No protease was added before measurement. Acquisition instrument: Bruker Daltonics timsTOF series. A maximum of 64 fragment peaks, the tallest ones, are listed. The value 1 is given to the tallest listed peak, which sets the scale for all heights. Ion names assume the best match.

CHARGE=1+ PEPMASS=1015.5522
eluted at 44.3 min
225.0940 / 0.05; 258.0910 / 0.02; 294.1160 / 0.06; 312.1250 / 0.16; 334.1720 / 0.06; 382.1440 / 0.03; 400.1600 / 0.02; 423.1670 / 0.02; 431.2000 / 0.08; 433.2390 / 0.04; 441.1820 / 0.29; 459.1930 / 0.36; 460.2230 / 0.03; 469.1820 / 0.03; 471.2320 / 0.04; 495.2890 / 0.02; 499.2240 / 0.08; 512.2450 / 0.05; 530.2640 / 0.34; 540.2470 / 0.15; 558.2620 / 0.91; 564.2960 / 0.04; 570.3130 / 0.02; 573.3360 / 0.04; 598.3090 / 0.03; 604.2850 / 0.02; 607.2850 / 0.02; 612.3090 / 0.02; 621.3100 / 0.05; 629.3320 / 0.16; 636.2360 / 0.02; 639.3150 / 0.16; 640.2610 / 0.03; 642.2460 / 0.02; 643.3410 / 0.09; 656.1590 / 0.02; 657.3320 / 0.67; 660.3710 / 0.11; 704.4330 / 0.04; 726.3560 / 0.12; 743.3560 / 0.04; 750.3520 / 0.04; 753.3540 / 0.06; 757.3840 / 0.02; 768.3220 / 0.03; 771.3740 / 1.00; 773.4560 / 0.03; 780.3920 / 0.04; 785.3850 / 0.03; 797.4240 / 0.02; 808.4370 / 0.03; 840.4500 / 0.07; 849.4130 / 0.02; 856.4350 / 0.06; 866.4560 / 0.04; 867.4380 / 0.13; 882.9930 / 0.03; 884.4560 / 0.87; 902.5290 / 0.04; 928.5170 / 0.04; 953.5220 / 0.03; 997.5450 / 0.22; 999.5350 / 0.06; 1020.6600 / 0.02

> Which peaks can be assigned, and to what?
704.4330: y6
928.5170: y8
225.0940: b2
312.1250: b3
459.1930: b4
558.2620: b5
657.3320: b6
771.3740: b7
884.4560: b8
773.4560: y7-H2O
441.1820: b4-H2O
540.2470: b5-H2O
639.3150: b6-H2O
753.3540: b7-H2O
866.4560: b8-H2O
867.4380: b8-NH3
431.2000: a4
530.2640: a5
629.3320: a6
997.5450: prec-H2O
334.1720: internal SFV
433.2390: internal SFVV
471.2320: internal HSFV

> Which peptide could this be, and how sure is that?
SHSFVVNIL
Reliability: high

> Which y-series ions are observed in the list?
y6 and y8.

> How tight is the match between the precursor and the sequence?
Against the calculated m/z of 1015.5571, the error is -4.8 ppm.

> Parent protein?
Squalene monooxygenase (SQLE, Q14534), residues 461 to 469.